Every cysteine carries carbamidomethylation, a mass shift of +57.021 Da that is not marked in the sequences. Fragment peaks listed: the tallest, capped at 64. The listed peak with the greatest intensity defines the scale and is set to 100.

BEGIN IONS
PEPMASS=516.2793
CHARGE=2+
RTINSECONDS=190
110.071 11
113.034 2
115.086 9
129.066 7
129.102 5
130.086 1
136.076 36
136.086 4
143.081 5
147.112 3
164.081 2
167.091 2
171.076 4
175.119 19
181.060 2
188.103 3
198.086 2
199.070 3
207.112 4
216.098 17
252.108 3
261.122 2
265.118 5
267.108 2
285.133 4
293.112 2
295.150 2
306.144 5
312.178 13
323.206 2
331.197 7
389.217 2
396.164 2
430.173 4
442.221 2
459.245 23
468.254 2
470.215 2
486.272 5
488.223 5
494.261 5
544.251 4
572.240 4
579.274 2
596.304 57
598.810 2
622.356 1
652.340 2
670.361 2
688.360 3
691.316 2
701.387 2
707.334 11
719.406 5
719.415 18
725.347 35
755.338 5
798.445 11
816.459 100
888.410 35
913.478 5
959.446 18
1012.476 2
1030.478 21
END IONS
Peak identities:
mz,ion
129.102,y1-H2O+
130.086,y1-NH3+
136.076,imm(Y)
147.112,y1+
188.103,a2+
198.086,b2-H2O+
199.070,b2-NH3+
216.098,b2+
323.206,internal PPK
331.197,y3+
389.217,internal PKY
486.272,internal PPKY
494.261,y4+
622.356,y5+
719.406,y6+
798.445,y7-H2O+
816.459,y7+
913.478,y8-NH3+
Rank 1: TNPPKYPSK
How sure: high, 99%
Modifications: none | Calculated monoisotopic mass: 1030.5447 Da | Bond coverage: 6 of 8 | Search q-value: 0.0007 | Observed mass: 1030.544 Da | Residues whose order the peaks leave open: T1-N2, P7-S8

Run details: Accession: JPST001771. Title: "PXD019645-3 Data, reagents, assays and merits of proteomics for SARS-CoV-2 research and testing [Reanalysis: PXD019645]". Sample details: material: cells. Digestion: trypsin. Analysis was carried out on Orbitrap Fusion Lumos.